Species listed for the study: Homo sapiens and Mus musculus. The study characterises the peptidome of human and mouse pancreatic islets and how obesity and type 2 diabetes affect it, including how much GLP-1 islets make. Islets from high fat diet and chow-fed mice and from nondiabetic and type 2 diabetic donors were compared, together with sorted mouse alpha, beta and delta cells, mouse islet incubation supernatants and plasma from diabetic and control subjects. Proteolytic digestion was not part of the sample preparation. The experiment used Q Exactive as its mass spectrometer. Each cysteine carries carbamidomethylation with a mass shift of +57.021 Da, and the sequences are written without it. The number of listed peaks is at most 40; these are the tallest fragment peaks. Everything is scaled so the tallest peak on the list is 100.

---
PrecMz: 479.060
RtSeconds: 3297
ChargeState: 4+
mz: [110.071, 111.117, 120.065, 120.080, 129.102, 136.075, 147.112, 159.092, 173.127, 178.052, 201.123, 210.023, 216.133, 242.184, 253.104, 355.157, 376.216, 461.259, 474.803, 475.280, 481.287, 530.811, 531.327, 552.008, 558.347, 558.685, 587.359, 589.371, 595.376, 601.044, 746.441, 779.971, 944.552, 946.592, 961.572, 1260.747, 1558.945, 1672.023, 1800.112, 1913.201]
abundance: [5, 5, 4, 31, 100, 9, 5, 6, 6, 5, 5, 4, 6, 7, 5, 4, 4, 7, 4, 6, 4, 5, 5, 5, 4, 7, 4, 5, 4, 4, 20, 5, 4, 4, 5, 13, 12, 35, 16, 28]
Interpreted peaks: y1+ +K 147.112; y3+ +QT 376.216; y4+ +V 475.280; y7+ +GTL 746.441; y9+ +SK 961.572; y9++ 481.287; y10++ +V 530.811; y11++ +L 587.359; y12+ +S 1260.747; y15+ +GLK 1558.945; y15++ 779.971; y16+ +L 1672.023; y17+ +K 1800.112; b2+ +IK 242.184; y1-H2O+ 129.102; parent-NH3++++ 474.803; parent+ 1913.201
Top hit: IKLGLKSLVSKGTLVQTK
P(correct): 50%
Also possible: IKLGIKSLVSKGTLVQTK (50%)
Leucine and isoleucine cannot be told apart here.